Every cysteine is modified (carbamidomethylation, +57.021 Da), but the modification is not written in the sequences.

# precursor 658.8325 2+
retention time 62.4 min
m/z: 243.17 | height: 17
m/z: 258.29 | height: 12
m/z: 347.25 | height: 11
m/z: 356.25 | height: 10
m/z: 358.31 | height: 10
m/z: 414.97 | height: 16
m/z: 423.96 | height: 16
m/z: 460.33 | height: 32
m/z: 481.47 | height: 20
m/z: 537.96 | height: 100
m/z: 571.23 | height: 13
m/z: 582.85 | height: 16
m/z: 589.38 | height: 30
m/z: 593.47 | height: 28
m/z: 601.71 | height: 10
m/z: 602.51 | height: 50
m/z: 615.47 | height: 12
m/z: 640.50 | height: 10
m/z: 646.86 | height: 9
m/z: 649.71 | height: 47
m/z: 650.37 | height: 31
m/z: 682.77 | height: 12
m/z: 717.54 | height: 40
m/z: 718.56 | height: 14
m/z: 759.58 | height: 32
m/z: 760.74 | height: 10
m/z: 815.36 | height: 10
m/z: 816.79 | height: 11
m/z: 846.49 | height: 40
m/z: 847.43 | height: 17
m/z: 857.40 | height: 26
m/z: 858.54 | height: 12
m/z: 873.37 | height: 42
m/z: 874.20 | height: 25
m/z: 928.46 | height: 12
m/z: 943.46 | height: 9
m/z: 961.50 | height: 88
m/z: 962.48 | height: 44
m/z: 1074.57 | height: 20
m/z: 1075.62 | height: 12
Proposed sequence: (+42.01)-AEIDEKELAEK, secure
Modifications: acetylation on the N-terminus
Mass error: -0.2 ppm
Cleavages seen: 8 of 10
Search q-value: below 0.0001
Measured neutral mass: 1315.650 Da
Order not shown by the fragments: A9-K11
Fragment assignments: [(347.25, "y3"), (460.33, "y4"), (589.38, "y5"), (717.54, "y6"), (846.49, "y7"), (423.96, "y7 2+"), (961.50, "y8"), (481.47, "y8 2+"), (1074.57, "y9"), (537.96, "y9 2+"), (602.51, "y10 2+"), (243.17, "b2"), (356.25, "b3"), (857.40, "b7"), (593.47, "y10-H2O 2+"), (649.71, "p-H2O 2+"), (718.56, "y6 iso1"), (847.43, "y7 iso1"), (858.54, "b7 iso1"), (962.48, "y8 iso1"), (1075.62, "y9 iso1")]

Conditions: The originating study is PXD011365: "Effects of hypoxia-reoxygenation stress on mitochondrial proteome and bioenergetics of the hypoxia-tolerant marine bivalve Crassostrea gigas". The sample was sourced from Magallana gigas. Proteins were proteolysed with trypsin. Frag. method: CID. The fragment scans are low resolution (about ±0.5 m/z).